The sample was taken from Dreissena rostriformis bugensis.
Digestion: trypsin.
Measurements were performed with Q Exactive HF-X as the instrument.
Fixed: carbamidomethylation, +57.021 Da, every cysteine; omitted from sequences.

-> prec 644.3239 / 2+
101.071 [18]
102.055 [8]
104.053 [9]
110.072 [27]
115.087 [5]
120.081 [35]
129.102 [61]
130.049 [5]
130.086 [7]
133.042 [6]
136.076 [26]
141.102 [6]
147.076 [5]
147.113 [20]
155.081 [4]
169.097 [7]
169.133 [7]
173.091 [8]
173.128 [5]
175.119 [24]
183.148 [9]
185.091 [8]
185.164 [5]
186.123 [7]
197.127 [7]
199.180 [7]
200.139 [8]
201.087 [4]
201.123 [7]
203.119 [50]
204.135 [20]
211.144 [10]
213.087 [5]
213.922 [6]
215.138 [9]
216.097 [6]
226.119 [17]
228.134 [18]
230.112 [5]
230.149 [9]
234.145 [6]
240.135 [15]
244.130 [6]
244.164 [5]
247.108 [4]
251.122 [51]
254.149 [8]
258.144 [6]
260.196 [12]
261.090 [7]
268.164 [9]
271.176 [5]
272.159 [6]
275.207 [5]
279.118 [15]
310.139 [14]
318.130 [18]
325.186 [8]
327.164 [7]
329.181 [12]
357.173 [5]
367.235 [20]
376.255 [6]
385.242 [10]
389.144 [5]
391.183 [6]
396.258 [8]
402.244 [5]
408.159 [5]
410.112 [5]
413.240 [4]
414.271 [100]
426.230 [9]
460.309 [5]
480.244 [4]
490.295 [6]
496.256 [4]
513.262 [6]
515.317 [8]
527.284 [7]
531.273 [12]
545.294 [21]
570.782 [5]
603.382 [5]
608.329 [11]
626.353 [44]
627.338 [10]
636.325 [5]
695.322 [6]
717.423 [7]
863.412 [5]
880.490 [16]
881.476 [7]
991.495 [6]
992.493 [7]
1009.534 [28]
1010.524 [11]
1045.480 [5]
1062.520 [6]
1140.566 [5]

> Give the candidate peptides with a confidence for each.
FMEYNLNTKK
Confidence in the match: 0.99

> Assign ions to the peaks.
147.113 y1, 275.207 y2, 376.255 y3, 490.295 y4, 603.382 y5, 717.423 y6, 880.490 y7, 1009.534 y8, 1140.566 y9, 570.782 y9++, 279.118 b2, 408.159 b3, 129.102 y1-H2O, 130.086 y1-NH3, 992.493 y8-NH3, 496.256 y8-H2O++, 251.122 a2, 329.181 LNT internal, 102.055 immonium E, 104.053 immonium M, 120.081 immonium F, 136.076 immonium Y

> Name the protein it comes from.
Prefoldin subunit 3 (DPMN_040951, A0A9D4HVI8, Dreissena polymorpha), residues 55 to 64.